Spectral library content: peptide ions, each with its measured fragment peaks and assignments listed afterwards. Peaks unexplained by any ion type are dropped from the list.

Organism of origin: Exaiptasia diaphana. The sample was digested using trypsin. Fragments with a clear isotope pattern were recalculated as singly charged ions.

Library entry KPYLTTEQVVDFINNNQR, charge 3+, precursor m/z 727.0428
120.081	53	imm(F)
136.076	12	imm(Y)
175.119	13	y1
215.103	6	int VD
228.135	6	int QV
417.222	6	y3
502.302	9	b4
531.265	18	y4
628.281	12	y5-NH3
645.308	86	y5
686.390	6	b6-H2O
758.389	46	y6
833.439	22	b7
888.436	7	y7-NH3
905.460	55	y7
961.499	96	b8
1003.457	8	y8-NH3
1020.486	100	y8
1060.565	38	b9
1119.553	52	y9
1274.660	7	b11
Certainty: 99%

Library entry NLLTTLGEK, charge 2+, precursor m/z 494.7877
129.103	2	y1-H2O
130.086	2	y1-NH3
147.113	3	y1
200.139	71	a2
228.134	21	b2
333.177	9	y3
341.218	7	b3
446.263	6	y4
547.309	8	y5
630.343	2	y6-H2O
648.356	55	y6
743.431	3	y7-H2O
761.440	100	y7
Certainty: 99%

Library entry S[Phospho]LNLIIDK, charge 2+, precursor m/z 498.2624
147.113	27	y1
183.112	20	b2-H3PO4
262.140	30	y2
297.156	66	b3-H3PO4
375.222	42	y3
488.309	19	y4
601.393	100	y5
715.434	77	y6
Certainty: 99%

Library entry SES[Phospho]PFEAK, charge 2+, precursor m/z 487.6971
129.102	10	y1-H2O
130.086	5	y1-NH3
147.113	14	y1
189.087	45	a2
199.071	10	b2-H2O
201.123	6	y2-NH3
217.082	38	b2
218.150	26	y2
286.103	10	b3-H3PO4
296.161	12	y5++
329.181	11	y3-H2O
347.193	10	y3
374.171	6	int PFE
384.081	8	b3
445.210	5	int PFEA
494.262	16	y4
591.314	61	y5
660.335	100	y6-H3PO4
740.302	4	y6-H2O
758.312	20	y6
Certainty: 99%